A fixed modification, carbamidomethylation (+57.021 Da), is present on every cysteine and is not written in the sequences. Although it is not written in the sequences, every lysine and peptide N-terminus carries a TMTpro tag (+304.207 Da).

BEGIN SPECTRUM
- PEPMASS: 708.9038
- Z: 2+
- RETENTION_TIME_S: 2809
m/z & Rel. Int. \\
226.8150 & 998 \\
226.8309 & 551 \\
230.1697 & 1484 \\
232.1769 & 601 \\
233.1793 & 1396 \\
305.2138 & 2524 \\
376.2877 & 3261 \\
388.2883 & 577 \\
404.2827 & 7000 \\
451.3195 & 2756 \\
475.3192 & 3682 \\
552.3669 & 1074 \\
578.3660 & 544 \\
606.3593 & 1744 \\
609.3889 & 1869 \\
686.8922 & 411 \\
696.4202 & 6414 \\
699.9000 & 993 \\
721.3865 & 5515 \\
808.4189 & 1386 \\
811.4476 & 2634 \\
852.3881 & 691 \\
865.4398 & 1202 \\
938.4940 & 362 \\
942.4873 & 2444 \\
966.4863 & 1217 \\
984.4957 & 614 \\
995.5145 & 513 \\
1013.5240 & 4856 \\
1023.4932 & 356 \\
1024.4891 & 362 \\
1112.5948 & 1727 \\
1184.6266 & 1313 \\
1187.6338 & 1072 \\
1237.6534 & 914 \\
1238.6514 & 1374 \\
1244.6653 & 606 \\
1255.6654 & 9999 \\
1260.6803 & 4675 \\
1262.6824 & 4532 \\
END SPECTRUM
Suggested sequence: VAMDSGTK [confident]
Modified residues: only the fixed ones | Molecular formula: C48[13C]14H107N11[15N]4O19S | Calculated mass: 1415.7939 Da | Intensity explained: 60% | Protein: Prepilin-type N-terminal cleavage/methylation domain-containing protein (Bd2725, Q6MJP5) | Residues the ladder does not order: none
Fragment assignments: 404.2827 b1, 696.4202 y4, 721.3865 b4, 1013.5240 y7, 475.3192 b2, 376.2877 a1, 451.3195 y1, 811.4476 y5, 305.2138 cleaved tag, 942.4873 y6, 609.3889 y3, 606.3593 b3, 808.4189 b5, 966.4863 b7, 865.4398 b6, 552.3669 y2, 699.9000 prec-H2O^2, 578.3660 a3, 995.5145 y7-H2O, 938.4940 a7

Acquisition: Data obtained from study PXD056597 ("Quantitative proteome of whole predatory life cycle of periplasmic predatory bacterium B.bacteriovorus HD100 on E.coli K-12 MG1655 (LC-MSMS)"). Species sampled: Bdellovibrio bacteriovorus HD100. Experimental condition: strain: HD100 and K-12 MG1655; material: cell pellet; genotype: wild type; medium: Ca/HEPES buffer. The protease used was trypsin. The spectra were recorded on Orbitrap Fusion Lumos.